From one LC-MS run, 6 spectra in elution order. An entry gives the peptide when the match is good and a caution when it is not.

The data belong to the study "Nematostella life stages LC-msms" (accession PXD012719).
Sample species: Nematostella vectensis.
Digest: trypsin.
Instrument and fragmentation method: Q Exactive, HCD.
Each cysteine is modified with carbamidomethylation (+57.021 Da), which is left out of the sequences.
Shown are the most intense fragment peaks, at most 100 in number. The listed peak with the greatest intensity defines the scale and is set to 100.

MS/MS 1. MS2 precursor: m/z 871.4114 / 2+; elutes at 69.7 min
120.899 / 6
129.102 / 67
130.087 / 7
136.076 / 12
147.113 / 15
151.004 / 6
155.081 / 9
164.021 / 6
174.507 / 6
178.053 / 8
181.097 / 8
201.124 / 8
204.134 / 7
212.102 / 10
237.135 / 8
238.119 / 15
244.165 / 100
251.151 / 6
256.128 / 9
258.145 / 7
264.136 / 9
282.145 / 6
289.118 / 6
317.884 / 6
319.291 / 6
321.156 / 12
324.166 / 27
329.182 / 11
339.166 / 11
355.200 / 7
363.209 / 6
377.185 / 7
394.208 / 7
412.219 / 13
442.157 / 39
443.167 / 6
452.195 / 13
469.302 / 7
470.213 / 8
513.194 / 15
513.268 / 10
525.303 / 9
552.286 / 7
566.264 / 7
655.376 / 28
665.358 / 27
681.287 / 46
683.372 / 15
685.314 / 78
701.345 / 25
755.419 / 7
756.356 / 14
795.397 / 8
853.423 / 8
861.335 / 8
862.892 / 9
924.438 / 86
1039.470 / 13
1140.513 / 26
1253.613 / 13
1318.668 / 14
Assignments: y1 +K (147.113), y2 +P (244.165), y6 (685.314), y7 +A (756.356), y9 +PA (924.438), y10 +D (1039.470), y11 +T (1140.513), y12 +L (1253.613), b2 +GP (155.081), b3 +T (256.128), y1-H2O (129.102), y1-NH3 (130.087), b3-H2O (238.119), b4-H2O (339.166), b5-H2O (470.213), int. PN (212.102), int. PNDD (442.157)
Hits:
1) GPTTMLTDPAAPNDDPK picked at isotope +1 (0.99)
Molecular formula: C73H117N19O28S | Observed mass: 1740.808 Da (M+1 peak)

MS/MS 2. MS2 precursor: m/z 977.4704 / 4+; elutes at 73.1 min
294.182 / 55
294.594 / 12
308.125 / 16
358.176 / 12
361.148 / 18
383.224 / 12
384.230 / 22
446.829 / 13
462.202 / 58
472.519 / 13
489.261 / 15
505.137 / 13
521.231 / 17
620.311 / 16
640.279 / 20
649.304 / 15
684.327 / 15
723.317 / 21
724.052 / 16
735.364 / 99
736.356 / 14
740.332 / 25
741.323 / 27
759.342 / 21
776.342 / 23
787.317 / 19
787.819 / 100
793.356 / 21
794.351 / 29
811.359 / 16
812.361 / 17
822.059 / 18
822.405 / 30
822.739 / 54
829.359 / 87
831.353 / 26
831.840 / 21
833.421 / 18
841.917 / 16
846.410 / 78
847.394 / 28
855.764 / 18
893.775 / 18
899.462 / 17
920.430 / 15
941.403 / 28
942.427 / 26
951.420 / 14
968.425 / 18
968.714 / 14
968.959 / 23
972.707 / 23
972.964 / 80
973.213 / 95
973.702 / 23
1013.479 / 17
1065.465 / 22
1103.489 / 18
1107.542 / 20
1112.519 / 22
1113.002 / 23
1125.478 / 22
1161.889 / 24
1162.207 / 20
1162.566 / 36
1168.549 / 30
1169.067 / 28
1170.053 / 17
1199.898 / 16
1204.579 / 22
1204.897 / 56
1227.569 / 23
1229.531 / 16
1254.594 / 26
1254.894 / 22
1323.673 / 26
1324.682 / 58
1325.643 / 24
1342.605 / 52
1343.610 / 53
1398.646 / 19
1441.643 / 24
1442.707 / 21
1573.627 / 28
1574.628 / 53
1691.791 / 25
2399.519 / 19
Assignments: y2 +FK (294.182), y12++ (741.323), y14 +PL (1691.791), y14++ (846.410), y19++ (1168.549), y20+++ +K (822.059), b8 (829.359), b9 +I (942.427), b10 +A (1013.479), b12 +VD (1227.569), b13 +D (1342.605), b14 +V (1441.643), b16++ +KL (841.917), b20++ (1107.542), b32+++ (1204.579), y4-NH3 (521.231), y18-NH3++ (1103.489), b6-NH3 (640.279), b8-H2O (811.359), b16-NH3++ (833.421), prec-NH3++++ (972.707), b8-H2O isotope (812.361), prec-NH3++++ isotope (972.964), prec-NH3++++ 2nd isotope (973.213), b13 isotope (1343.610)
Hits:
1) RSNGNQGDIAVDDVKLENCKPLDVTRPCNTDEFK picked at isotope +2 (0.90)
Molecular formula: C161H262N50O59S2 | Observed mass: 3905.852 Da (M+2 peak)

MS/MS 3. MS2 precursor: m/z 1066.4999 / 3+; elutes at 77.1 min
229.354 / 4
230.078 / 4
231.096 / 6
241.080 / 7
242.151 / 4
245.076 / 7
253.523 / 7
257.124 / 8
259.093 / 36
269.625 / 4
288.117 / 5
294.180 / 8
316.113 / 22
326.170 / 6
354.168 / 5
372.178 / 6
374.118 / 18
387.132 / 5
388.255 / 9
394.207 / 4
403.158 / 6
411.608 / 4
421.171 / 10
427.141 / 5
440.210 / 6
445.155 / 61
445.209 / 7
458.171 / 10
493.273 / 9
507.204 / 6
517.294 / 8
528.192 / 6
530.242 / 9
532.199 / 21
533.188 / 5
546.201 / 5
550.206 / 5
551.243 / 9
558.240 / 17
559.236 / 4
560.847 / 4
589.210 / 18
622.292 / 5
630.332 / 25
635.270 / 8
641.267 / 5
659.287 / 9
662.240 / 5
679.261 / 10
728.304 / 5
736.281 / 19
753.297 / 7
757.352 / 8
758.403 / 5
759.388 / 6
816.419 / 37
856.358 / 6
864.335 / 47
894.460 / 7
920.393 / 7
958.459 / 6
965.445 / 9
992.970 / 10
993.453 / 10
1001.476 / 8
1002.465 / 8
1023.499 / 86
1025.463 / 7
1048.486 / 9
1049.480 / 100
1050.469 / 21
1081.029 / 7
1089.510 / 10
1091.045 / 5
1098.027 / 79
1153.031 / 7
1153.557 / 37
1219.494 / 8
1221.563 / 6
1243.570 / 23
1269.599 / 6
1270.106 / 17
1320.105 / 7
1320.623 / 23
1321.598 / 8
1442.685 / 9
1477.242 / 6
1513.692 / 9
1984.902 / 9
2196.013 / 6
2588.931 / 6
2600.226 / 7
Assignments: y2 +FK (294.180), y4 +QA (493.273), y5 +H (630.332), y6 +Q (758.403), y8 +NE (1001.476), y10 +NQ (1243.570), y10++ (622.292), y12 +AQ (1442.685), y13 +A (1513.692), y13++ (757.352), y18 (1984.902), y18++ (992.970), y20++ +PI (1098.027), y24++ (1320.105), b3 +ADE (316.113), b4 +E (445.155), b5 +I (558.240), b6 +T (659.287), b12 (1269.599), b21 (2196.013), y20-NH3++ (1089.510), y21-H2O++ (1153.031), y21-NH3++ (1153.557), b4-H2O (427.141), b6-H2O (641.267), b7-H2O (728.304), b8-H2O (856.358), a3 (288.117), a5 (530.242), int. GGD (230.078), int. EEI-H2O (354.168), int. EEI (372.178), int. DEE (374.118), int. PIGGD (440.210)
Hits:
1) ADEEITSQQPIGGDLEAAQNQNEQHQAFK picked at isotope +1 (0.85)
2) ADEEITSQQ[Deamidated]PIGGDLEAAQNQNEQHQAFK (0.10)
A deamidated peptide is hard to tell from a heavier isotope of the unmodified one.
Molecular formula: C133H206N40O52 | Observed mass: 3196.478 Da (M+1 peak)

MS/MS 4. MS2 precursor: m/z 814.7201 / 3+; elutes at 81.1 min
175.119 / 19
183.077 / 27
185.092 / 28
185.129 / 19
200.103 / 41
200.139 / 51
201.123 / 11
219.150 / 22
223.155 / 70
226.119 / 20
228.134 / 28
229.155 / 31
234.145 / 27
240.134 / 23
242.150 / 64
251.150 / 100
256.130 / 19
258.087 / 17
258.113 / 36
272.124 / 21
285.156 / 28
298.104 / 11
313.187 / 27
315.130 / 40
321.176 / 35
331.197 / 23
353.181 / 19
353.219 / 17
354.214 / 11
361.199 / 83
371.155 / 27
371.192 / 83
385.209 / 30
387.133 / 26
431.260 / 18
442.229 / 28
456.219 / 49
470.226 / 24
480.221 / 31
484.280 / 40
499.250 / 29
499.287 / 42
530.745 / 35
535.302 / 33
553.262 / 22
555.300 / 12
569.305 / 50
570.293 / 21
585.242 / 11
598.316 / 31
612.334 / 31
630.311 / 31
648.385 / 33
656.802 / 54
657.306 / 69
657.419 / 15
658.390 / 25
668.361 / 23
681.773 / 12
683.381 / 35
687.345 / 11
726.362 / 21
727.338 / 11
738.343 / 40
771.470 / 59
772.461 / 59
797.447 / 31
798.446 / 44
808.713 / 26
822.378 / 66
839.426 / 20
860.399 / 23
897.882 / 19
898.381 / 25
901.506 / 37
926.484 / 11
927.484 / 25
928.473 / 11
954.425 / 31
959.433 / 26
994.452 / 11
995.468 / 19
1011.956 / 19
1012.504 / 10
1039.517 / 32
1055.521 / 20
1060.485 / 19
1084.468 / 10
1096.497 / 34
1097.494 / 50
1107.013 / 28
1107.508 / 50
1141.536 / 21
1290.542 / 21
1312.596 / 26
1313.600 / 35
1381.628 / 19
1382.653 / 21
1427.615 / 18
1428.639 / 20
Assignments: y2 +SK (234.145), y3 +S (321.176), y8 (822.378), y9 +H (959.433), y9++ (480.221), y10 +T (1060.485), y10++ (530.745), y12 +DD (1290.542), y16++ (897.882), y17++ +I (954.425), y20++ +GNI (1096.497), b2 +HL (251.150), b5 +GNI (535.302), b6 +I (648.385), b9 +FED (1039.517), b12 +IDD (1382.653), b18++ (1011.956), a2 (223.155), prec-H2O+++ (808.713), int. LGN (285.156), y16++ isotope (898.381)
Hits:
1) HLGNIIFEDIDDTHGGCQVSSK (0.99)
Molecular formula: C103H160N30O37S | Observed mass: 2441.138 Da

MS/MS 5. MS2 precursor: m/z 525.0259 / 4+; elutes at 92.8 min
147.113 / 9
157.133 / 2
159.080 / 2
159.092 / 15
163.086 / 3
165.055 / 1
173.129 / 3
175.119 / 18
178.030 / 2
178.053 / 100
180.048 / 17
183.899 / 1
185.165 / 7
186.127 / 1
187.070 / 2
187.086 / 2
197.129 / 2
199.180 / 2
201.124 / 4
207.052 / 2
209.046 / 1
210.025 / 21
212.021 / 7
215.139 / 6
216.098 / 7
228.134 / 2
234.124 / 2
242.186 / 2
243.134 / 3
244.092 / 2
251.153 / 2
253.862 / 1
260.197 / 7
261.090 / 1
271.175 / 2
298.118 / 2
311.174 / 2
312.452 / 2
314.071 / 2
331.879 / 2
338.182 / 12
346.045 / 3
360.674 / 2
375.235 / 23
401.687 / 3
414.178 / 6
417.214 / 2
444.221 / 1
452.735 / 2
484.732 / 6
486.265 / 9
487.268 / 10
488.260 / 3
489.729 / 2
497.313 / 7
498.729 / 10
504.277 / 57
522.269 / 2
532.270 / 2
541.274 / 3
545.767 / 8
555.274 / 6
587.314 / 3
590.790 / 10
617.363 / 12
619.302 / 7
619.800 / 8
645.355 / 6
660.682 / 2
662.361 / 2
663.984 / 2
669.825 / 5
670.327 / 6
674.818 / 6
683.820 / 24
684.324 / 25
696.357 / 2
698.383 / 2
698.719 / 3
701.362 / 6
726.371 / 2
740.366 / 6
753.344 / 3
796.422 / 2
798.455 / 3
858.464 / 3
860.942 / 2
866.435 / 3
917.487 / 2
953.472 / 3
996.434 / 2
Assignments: y1 +R (175.119), y3 +SI (375.235), y4 +E (504.277), y5 +L (617.363), b3 +FEH (414.178), b9++ (498.729), b10++ +L (555.274), b11++ +A (590.790), b12++ +G (619.302), b13++ +E (683.820), b14++ +L (740.366), y2-NH3 (271.175), y4-H2O (486.265), b9-H2O++ (489.729), b13-H2O++ (674.818), int. HSI (338.182), b12++ isotope (619.800), b13++ isotope (684.324)
Hits:
1) FEHSIGTSHLAGELLESIR picked at isotope +1 (0.99)
Molecular formula: C92H146N26O30 | Observed mass: 2096.074 Da (M+1 peak)

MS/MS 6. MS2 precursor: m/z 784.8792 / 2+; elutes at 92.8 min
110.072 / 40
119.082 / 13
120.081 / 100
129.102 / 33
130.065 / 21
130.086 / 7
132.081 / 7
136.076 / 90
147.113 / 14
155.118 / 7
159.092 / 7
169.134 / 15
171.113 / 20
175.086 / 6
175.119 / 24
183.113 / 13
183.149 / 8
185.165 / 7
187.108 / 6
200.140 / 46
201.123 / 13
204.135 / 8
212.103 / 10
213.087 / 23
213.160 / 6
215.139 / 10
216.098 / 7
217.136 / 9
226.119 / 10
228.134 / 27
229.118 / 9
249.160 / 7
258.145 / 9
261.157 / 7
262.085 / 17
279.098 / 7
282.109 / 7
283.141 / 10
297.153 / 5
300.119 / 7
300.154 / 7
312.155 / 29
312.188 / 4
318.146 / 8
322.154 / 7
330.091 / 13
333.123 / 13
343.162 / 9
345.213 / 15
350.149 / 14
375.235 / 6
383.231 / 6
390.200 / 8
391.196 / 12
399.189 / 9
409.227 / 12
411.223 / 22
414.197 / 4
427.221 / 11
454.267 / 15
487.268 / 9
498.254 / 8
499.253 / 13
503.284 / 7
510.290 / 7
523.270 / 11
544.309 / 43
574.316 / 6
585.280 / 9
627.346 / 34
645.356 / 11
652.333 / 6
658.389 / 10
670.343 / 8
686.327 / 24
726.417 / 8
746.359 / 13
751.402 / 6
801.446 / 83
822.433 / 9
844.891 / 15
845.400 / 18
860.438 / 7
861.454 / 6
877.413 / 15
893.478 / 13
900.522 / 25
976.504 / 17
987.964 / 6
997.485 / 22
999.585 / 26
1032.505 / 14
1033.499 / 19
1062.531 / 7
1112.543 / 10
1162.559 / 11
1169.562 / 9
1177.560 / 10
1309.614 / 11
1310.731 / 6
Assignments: y1 +K (147.113), y5 (544.309), y7 +SD (746.359), y8 +M (877.413), b2 +NL (228.134), b3 +Y (391.196), y1-H2O (129.102), y1-NH3 (130.086), a2 (200.140), imm(Y) (136.076)
Hits:
1) NLYDAIMSDPQATK picked at isotope +2 (0.80)
Observed mass: 1567.744 Da (M+2 peak)